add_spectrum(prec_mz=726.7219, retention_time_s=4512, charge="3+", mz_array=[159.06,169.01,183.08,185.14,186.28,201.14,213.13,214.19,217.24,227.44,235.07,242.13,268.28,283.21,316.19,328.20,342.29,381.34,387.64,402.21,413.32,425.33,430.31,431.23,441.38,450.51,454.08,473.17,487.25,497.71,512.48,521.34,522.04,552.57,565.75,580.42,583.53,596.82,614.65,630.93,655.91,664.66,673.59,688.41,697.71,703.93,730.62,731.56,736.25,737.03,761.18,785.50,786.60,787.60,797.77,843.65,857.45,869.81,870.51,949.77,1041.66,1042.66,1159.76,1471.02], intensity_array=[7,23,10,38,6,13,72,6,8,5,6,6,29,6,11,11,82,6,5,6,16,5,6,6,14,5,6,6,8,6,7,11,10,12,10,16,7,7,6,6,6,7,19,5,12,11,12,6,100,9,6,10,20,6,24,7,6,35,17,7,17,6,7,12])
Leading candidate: LVEVPAVPFANPNNYVHAAR [0.90]
Modified residues: none; Intensity explained: 47%; Backbone bonds with an ion: 7 of 19; Neutral mass: 2177.144 Da; Order taken from the database: L1-V2, P5-A6, P8-A10, P12-R20
Peak assignments:
a2 185.14
b2 213.13
b3 342.29
a4 413.32
b4 441.38
b10^2 512.48
y9^2 or b5-NH3 521.34
y16^3 580.42
y13^2 736.25
y14^2 785.50
y16^2 869.81
y9 1041.66
y9+i 1042.66

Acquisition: Origin (species): Methylorubrum extorquens PA1. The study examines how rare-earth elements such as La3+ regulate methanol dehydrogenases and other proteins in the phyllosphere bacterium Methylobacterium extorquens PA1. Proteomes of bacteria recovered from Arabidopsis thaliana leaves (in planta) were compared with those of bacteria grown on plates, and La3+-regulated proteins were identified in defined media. Experimental condition: strain: PA1; material: bacterial cells. Protein cleavage by trypsin. These are HCD spectra acquired on Orbitrap Fusion. Fragments were measured at unit resolution, so match them within 0.5 m/z.